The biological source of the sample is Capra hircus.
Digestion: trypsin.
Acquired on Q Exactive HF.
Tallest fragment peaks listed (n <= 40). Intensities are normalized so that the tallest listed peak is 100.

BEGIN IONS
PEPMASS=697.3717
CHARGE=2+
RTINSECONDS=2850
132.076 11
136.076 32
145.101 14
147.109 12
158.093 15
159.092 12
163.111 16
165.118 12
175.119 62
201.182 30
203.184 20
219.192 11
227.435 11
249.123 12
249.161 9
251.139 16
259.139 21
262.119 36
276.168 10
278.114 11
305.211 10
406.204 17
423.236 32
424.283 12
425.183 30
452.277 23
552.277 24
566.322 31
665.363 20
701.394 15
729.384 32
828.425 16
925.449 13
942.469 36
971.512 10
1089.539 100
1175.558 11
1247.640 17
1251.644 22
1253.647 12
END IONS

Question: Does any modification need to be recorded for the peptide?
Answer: Yes, the peptide carries an iTRAQ 8-plex tag on the N-terminus.

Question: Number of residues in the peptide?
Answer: Number of residues: 8.

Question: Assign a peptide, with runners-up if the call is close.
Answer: [iTRAQ8plex]-FNYIEFTR
ID confidence: high, 99%
Runners-up: -

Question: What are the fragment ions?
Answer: 136.076 Imm-Y, 158.093 y1-NH3, 175.119 y1, 249.123 internal FT, 259.139 y2-NH3, 276.168 y2, 278.114 internal NY, 305.211 cleaved tag, 406.204 y3-NH3, 423.236 y3, 424.283 a1, 452.277 b1, 552.277 y4, 566.322 b2, 665.363 y5, 701.394 a3, 729.384 b3, 828.425 y6, 925.449 y7-NH3, 942.469 y7, 971.512 b5

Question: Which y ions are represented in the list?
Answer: y1, y2, y3, y4, y5, y6 and y7.